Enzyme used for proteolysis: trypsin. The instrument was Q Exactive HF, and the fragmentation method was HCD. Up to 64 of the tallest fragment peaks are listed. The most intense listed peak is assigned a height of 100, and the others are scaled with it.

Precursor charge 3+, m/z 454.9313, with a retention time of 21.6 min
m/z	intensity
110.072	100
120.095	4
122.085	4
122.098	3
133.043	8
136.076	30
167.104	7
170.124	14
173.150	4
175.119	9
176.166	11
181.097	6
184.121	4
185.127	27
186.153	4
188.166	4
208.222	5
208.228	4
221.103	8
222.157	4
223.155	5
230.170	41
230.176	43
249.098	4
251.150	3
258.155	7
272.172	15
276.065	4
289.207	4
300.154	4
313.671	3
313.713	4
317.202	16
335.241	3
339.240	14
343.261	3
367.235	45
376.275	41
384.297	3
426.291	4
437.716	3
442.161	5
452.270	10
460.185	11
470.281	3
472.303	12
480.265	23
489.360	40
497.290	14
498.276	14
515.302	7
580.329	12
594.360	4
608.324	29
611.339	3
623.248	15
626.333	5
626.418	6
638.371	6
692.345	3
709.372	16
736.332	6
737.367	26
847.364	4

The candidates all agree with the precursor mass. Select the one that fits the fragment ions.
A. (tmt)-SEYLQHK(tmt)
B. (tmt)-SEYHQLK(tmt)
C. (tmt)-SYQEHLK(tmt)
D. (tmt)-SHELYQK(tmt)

Option C, (tmt)-SYQEHLK(tmt).

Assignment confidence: high
Peak identities: 110.072: imm H, 230.170: tag ion, 376.275: y(1), 489.360: y(2), 136.076: imm Y, 608.324: b(3), 737.367: b(4), 480.265: b(2), 317.202: b(1), 709.372: a(4), 580.329: a(3), 452.270: a(2), 626.418: y(3), 223.155: internal HL-CO, 289.207: a(1), 313.713: y(3)++, 251.150: internal HL, 437.716: b(5)++